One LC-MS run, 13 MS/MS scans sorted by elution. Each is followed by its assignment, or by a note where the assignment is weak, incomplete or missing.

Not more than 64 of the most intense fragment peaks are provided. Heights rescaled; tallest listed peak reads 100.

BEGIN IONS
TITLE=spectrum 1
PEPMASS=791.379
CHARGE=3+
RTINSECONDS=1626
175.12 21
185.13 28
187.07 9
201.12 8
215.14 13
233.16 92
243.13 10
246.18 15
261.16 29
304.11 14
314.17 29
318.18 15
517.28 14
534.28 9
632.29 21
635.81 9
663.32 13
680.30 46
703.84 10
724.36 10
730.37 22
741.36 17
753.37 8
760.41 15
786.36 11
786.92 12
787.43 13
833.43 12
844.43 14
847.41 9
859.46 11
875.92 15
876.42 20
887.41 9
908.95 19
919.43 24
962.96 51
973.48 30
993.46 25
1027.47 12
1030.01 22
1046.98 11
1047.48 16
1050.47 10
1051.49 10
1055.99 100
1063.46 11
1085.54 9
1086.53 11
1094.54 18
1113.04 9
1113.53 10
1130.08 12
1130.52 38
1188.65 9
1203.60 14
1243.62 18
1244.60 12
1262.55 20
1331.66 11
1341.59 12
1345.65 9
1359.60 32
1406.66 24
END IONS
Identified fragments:
y4: 534.28
y5: 663.32
y7: 833.43
y8: 993.46
y9: 1130.52
y10: 1243.62
y11: 1406.66
y11++: 703.84
y12++: 753.37
y14++: 847.41
y15++: 875.92
y17++: 962.96
y18++: 1027.47
y19++: 1055.99
b2: 261.16
b3: 318.18
b17++: 919.43
y19-H2O++: 1046.98
y19-NH3++: 1047.48
a2: 233.16
int GE: 187.07
int TV: 201.12
y15++ iso1: 876.42
Matches:
1. FLGESSGSTVYLHC(+57.02)AVEAC(+57.02)RK isolated at M+1 (confidence 0.99)
Backbone bonds with an ion: 13 of 20

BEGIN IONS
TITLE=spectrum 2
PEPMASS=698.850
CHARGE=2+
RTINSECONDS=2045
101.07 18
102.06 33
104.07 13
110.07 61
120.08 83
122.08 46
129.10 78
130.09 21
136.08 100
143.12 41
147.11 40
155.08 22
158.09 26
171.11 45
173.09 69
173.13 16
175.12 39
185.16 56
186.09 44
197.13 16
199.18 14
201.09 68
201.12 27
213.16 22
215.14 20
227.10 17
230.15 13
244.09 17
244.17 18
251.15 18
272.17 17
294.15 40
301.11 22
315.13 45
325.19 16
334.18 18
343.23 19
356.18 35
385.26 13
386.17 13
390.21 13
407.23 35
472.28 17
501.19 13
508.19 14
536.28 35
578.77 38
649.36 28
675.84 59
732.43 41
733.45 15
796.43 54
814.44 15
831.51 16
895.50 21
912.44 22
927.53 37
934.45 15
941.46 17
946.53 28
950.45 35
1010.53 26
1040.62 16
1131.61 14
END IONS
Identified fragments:
y1: 147.11
y2: 294.15
y3: 407.23
y4: 536.28
y5: 649.36
y6: 796.43
y7: 895.50
y8: 1010.53
b2: 201.09
b3: 315.13
b4: 386.17
b5: 501.19
y1-H2O: 129.10
y1-NH3: 130.09
y2-CH4SO: 230.15
y3-CH4SO: 343.23
y3-NH3: 390.21
y4-CH4SO: 472.28
y6-CH4SO: 732.43
y8-CH4SO: 946.53
y10-CH4SO: 1131.61
a2: 173.09
int NAD: 301.11
immonium E: 102.06
immonium F: 120.08
Matches:
1. AENADVFIELM(+15.99)K isolated at M+1 (confidence 0.99)
Backbone bonds with an ion: 10 of 11

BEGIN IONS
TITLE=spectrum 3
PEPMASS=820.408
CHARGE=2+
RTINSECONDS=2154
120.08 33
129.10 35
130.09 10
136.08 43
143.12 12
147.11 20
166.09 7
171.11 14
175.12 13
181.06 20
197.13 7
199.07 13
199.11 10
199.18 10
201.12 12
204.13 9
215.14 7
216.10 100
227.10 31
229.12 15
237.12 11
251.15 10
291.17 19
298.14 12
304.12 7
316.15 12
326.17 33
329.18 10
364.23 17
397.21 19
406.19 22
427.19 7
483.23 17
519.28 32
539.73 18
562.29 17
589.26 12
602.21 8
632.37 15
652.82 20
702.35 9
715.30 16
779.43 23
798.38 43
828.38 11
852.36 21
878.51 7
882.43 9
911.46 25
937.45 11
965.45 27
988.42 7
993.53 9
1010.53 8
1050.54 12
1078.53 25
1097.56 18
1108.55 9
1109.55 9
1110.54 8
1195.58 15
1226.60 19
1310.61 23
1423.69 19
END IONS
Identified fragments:
y1: 147.11
y2: 204.13
y3: 291.17
y4: 406.19
y5: 519.28
y7: 779.43
y8: 878.51
y9: 993.53
y10: 1108.55
y11: 1195.58
y12: 1310.61
y13: 1423.69
b2: 216.10
b3: 329.18
y1-H2O: 129.10
y1-NH3: 130.09
b2-NH3: 199.07
b4-NH3: 427.19
int LDS-H2O: 298.14
int LDS: 316.15
immonium F: 120.08
y10 iso1: 1109.55
Matches:
1. SQLDSN(+0.98)DVFILDSGK isolated at M+1 (confidence 0.90)
Backbone bonds with an ion: 12 of 14

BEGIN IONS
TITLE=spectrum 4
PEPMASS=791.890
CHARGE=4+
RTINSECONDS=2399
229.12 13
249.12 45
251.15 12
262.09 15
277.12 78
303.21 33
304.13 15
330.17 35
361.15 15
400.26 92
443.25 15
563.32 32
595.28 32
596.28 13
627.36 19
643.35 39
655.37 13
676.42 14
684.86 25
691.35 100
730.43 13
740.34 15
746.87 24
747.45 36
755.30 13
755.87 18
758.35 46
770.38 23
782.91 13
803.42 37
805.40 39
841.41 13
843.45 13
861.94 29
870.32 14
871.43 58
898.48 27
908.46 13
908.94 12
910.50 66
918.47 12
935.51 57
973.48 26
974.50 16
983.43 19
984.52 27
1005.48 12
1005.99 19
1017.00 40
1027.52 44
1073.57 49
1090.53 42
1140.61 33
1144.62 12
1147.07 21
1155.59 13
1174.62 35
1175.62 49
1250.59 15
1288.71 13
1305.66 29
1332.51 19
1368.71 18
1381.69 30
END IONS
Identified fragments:
y2: 303.21
y5: 643.35
y10: 1175.62
y11: 1288.71
y17++: 973.48
y18++: 1017.00
y19++: 1090.53
y20++: 1147.07
b2: 251.15
b5: 595.28
b6: 758.35
b7: 871.43
b8: 984.52
b11: 1305.66
b6-H2O: 740.34
Matches:
1. HLENTYIIFSSDNGFHLGQFSLPQDKR isolated at M+1 (confidence 0.99)
Backbone bonds with an ion: 12 of 26

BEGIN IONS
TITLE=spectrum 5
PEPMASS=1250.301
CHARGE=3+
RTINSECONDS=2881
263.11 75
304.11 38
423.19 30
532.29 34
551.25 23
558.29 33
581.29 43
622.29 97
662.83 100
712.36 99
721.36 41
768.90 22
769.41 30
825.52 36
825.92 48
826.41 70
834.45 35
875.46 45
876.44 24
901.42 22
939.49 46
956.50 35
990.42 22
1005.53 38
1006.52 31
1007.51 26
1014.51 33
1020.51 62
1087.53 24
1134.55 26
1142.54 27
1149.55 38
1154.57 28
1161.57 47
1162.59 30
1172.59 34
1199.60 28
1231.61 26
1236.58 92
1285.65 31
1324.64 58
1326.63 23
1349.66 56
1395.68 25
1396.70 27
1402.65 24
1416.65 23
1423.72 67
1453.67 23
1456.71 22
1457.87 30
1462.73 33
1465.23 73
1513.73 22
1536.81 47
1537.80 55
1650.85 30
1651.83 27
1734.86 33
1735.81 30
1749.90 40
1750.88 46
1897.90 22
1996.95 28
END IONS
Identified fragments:
y3: 423.19
y4: 551.25
y5: 622.29
y6: 721.36
y7: 834.45
y9: 1020.51
y10: 1149.55
y11: 1236.58
y12: 1349.66
y13: 1462.73
y16: 1734.86
y18: 1996.95
b9: 1014.51
b10: 1161.57
b10++: 581.29
b11: 1324.64
b11++: 662.83
b12: 1423.72
b12++: 712.36
b13: 1536.81
b13++: 768.90
b14: 1650.85
b14++: 825.92
b15: 1749.90
b15++: 875.46
b17++: 1006.52
b20++: 1142.54
b26++: 1456.71
y5-CH4SO: 558.29
y9-CH4SO: 956.50
b13++ iso1: 769.41
b13 iso1: 1537.80
Matches:
1. HVLVAHNNEFYVLNVFDGSQLLSEGELVAQM(+15.99)EK isolated at M+3 (confidence 0.99)
Backbone bonds with an ion: 18 of 32

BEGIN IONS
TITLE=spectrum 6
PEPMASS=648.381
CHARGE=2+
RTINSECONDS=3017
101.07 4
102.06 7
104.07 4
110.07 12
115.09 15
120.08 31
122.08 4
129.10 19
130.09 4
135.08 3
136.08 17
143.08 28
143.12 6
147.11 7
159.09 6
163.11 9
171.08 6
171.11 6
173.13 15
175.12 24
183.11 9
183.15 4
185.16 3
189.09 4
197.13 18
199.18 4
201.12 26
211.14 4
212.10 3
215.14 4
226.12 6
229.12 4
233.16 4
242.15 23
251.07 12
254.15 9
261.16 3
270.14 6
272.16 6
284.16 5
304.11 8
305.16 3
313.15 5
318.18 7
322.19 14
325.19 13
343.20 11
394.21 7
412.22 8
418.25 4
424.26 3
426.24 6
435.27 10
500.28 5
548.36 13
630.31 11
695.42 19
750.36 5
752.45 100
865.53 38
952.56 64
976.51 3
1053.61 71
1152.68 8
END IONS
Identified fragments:
y1: 175.12
y2: 322.19
y3: 435.27
y4: 548.36
y5: 695.42
y6: 752.45
y7: 865.53
y8: 952.56
y9: 1053.61
y10: 1152.68
b2: 143.08
b3: 242.15
b4: 343.20
y2-NH3: 305.16
y3-NH3: 418.25
b4-H2O: 325.19
b5-H2O: 412.22
a2: 115.09
int AV-CO: 143.12
int TS-H2O: 171.08
int AV: 171.11
int VT-CO: 173.13
int VT-H2O: 183.11
int TS: 189.09
int VT: 201.12
int FL-CO: 233.16
int AVT-H2O: 254.15
int FL: 261.16
int AVT: 272.16
int LGF: 318.18
immonium F: 120.08
Matches:
1. AAVTSLGFLLFR isolated at M+1 (confidence 0.99)
Backbone bonds with an ion: 10 of 11

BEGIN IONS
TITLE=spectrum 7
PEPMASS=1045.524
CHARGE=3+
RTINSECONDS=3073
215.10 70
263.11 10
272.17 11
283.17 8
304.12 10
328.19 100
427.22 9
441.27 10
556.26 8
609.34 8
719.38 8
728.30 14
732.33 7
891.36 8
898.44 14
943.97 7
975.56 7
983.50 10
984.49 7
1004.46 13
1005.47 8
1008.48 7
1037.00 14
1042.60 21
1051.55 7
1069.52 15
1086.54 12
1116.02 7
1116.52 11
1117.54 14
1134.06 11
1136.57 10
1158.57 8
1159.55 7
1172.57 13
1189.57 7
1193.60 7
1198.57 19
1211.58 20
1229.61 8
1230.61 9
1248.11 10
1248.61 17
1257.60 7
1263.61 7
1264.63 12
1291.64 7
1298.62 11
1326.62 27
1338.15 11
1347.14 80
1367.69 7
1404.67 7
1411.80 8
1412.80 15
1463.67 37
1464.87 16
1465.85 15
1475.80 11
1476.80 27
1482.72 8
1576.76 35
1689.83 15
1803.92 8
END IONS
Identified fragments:
y5: 609.34
y10: 1051.55
y11: 1211.58
y12: 1326.62
y13: 1463.67
y13++: 732.33
y14: 1576.76
y15: 1689.83
y17++: 983.50
y19++: 1069.52
y20++: 1134.06
y21++: 1198.57
y22++: 1248.11
y23++: 1298.62
y24++: 1347.14
b2: 215.10
b3: 328.19
b4: 441.27
y11-H2O: 1193.60
y21-H2O++: 1189.57
y24-H2O++: 1338.15
int PTVE: 427.22
int PTVEE: 556.26
y22++ iso1: 1248.61
Matches:
1. DVLLPTVEEGDYLILHDC(+57.02)GANSLSLFSR isolated at M+1 (confidence 0.99)
Backbone bonds with an ion: 16 of 27

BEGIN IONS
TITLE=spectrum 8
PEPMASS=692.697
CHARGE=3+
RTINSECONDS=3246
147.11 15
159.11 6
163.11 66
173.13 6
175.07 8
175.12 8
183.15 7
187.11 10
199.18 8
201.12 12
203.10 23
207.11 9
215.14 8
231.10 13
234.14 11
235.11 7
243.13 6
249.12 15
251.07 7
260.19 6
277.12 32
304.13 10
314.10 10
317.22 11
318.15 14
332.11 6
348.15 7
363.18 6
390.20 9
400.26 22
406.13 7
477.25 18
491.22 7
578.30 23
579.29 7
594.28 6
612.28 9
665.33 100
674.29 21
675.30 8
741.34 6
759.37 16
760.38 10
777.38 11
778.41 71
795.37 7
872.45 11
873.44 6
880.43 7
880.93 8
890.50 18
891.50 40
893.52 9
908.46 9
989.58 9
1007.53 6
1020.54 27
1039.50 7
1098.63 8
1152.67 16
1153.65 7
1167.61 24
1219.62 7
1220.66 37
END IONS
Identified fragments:
y1: 147.11
y2: 260.19
y3: 317.22
y3++: 159.11
y4: 477.25
y5: 578.30
y6: 665.33
y7: 778.41
y8: 891.50
y9: 1020.54
y10: 1167.61
b2: 235.11
b9: 908.46
b3-H2O: 318.15
b8-H2O: 777.38
a2: 207.11
int TV-CO: 173.13
int TV: 201.12
int TT: 203.10
int EL-CO: 215.14
int EL: 243.13
int FE-CO: 249.12
int FE: 277.12
int IFE: 390.20
Matches:
1. FSTVTTSAIFELLSTC(+57.02)GIK isolated at M+1 (confidence 0.99)
Backbone bonds with an ion: 11 of 18

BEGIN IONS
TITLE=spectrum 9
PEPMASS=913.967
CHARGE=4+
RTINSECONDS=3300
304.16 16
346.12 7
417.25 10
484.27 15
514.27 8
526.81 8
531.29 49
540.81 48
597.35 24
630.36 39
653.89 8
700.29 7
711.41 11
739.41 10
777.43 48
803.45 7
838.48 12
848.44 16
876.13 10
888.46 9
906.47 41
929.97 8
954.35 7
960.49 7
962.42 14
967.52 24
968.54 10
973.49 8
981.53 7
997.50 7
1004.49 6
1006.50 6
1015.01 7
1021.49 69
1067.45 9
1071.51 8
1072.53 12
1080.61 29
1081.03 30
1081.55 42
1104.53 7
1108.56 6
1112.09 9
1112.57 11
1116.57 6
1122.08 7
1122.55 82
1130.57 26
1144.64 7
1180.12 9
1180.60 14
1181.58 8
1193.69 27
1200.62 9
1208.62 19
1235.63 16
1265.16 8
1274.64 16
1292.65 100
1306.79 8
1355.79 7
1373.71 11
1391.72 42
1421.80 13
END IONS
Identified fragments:
y2: 304.16
y3: 417.25
y4: 531.29
y5: 630.36
y6: 777.43
y7: 906.47
y8: 1021.49
y9: 1122.55
y10: 1235.63
y11: 1292.65
y12: 1391.72
b6: 739.41
b7: 838.48
b8: 967.52
b8++: 484.27
b9: 1080.61
b9++: 540.81
b10: 1193.69
b10++: 597.35
b11: 1306.79
b11++: 653.89
b12: 1421.80
b12++: 711.41
b14++: 848.44
b15++: 929.97
b16++: 973.49
b18++: 1081.03
b19++: 1130.57
b20++: 1180.12
b21++: 1208.62
b22++: 1265.16
b29+++: 1116.57
y4-NH3: 514.27
y7-H2O: 888.46
y9-H2O: 1104.53
y11-H2O: 1274.64
y12-H2O: 1373.71
b17-H2O++: 1015.01
b18-NH3++: 1072.53
int TDE: 346.12
Matches:
1. RKPDEIVELILDNC(+57.02)YSTNVVGLTDEFVNLER isolated at M+2 (confidence 0.99)
Backbone bonds with an ion: 22 of 30

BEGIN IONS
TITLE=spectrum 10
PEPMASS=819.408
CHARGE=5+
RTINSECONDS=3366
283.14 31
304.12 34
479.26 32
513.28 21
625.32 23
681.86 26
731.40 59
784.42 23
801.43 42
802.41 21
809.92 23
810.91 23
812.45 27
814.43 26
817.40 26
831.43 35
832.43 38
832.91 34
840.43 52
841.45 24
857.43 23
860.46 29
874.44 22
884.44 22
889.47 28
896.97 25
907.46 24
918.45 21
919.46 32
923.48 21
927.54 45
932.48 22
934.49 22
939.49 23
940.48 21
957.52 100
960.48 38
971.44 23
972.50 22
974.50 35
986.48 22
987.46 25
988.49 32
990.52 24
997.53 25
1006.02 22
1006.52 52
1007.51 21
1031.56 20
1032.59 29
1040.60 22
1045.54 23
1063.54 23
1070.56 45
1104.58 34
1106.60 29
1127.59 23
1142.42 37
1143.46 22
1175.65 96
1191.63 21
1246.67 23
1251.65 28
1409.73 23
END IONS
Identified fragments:
y4: 513.28
y7: 860.46
y8: 957.52
y8++: 479.26
y9: 1104.58
y10: 1251.65
y12++: 731.40
y17++: 1070.56
y19++: 1175.65
y8-H2O: 939.49
y8-NH3: 940.48
y24-NH3++: 1409.73
a2: 283.14
Matches:
1. FYTEEGNWDLVGNNTPIFFIRDPIFFPSFIHTQK isolated at M+3 (confidence 0.15)
2. FYTEEGNWDLVGN(+0.98)NTPIFFIRDPIFFPSFIHTQK isolated at M+2 (confidence 0.15)
3. FYTEEGN(+0.98)WDLVGNNTPIFFIRDPIFFPSFIHTQK isolated at M+2 (confidence 0.15)
4. FYTEEGNWDLVGNN(+0.98)TPIFFIRDPIFFPSFIHTQK isolated at M+2 (confidence 0.15)
5. none of these (confidence 0.40)

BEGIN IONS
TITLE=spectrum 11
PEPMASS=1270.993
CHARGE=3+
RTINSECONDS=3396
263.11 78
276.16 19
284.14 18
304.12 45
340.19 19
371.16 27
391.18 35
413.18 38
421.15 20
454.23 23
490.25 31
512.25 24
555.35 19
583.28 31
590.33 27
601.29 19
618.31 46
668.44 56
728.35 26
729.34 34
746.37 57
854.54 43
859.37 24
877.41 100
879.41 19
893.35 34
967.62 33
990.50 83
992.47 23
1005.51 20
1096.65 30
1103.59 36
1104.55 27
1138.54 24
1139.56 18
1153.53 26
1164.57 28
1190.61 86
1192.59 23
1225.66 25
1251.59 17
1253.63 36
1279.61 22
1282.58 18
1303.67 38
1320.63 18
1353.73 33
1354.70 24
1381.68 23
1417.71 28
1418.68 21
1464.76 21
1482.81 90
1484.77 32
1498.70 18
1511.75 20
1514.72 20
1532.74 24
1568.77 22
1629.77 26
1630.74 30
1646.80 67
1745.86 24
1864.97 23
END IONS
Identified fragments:
y2: 276.16
y3: 391.18
y4: 490.25
y5: 618.31
y6: 746.37
y7: 877.41
y8: 990.50
y9: 1103.59
y10: 1190.61
y11: 1303.67
y13: 1532.74
y14: 1646.80
y15: 1745.86
y20++: 1164.57
b5: 555.35
b6: 668.44
b8: 854.54
b9: 967.62
b10: 1096.65
b13: 1482.81
y5-NH3: 601.29
y6-H2O: 728.35
y6-NH3: 729.34
y13-H2O: 1514.72
y14-NH3: 1629.77
int PEL: 340.19
int PELN: 454.23
int PELNE: 583.28
Matches:
1. KIEALLSVLEEQEPELNEVNDNLSLLMQQVDEK isolated at M+1 (confidence 0.98)
Backbone bonds with an ion: 19 of 32

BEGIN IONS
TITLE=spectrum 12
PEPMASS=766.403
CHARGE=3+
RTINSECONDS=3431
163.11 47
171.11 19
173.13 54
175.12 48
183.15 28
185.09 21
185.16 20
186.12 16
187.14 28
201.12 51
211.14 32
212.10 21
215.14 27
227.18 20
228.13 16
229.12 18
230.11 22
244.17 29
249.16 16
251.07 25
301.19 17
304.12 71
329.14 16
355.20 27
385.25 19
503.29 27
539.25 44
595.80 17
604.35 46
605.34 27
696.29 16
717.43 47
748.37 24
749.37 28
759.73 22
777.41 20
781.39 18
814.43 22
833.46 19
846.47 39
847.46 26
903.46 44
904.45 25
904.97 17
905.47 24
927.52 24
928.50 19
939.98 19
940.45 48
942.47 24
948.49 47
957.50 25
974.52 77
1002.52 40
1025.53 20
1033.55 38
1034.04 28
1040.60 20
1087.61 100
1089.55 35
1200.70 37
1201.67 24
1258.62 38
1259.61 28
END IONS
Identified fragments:
y1: 175.12
y4: 503.29
y5: 604.35
y6: 717.43
y7: 846.47
y8: 974.52
y9: 1087.61
y10: 1200.70
y14++: 847.46
y15++: 904.97
y16++: 948.49
y18++: 1033.55
b2: 230.11
y8-NH3: 957.50
y16-NH3++: 939.98
b2-H2O: 212.10
b9-H2O: 940.45
b10-H2O++: 539.25
b11-H2O++: 595.80
b14-NH3++: 781.39
p-H2O+++: 759.73
int GL: 171.11
int LS-CO: 173.13
int LT-CO: 187.14
int LS: 201.12
int LT: 215.14
int LL: 227.18
int LN: 228.13
y15++ iso1: 905.47
Matches:
1. QTGLSDELNHLLQELTTLNR isolated at M+2 (confidence 0.98)
Backbone bonds with an ion: 12 of 19

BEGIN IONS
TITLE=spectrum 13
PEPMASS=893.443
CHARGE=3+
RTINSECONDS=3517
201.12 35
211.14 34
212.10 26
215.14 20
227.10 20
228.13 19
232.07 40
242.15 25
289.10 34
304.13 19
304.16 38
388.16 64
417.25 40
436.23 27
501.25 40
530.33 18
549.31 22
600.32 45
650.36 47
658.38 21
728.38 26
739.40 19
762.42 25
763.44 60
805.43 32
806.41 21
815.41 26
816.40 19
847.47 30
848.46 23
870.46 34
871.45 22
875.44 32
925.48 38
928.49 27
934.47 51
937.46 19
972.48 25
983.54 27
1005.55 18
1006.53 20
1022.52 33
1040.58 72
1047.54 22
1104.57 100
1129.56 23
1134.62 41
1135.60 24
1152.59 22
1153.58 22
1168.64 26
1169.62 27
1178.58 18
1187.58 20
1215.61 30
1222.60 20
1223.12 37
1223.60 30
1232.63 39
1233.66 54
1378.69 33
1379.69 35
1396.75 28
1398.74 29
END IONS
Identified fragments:
y3: 436.23
y4: 549.31
y5: 650.36
y6: 763.44
y8: 1005.55
y9: 1134.62
y11: 1396.75
y15++: 928.49
y17++: 1022.52
y19++: 1129.56
y21++: 1222.60
y21+++: 815.41
b2: 232.07
y11-NH3: 1379.69
y20-NH3++: 1178.58
Matches:
1. AC(+57.02)ADTITSDSEKYVEELLTLFNR isolated at M+3 (confidence 0.99)
Backbone bonds with an ion: 11 of 22

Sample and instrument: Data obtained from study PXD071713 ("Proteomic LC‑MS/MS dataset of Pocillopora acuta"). The sample was taken from Pocillopora acuta. Sample details: material: whole larvae (pool of 10); time: stage 4 settler. The sample was digested using trypsin. Spectra were recorded on Q Exactive HF using HCD fragmentation.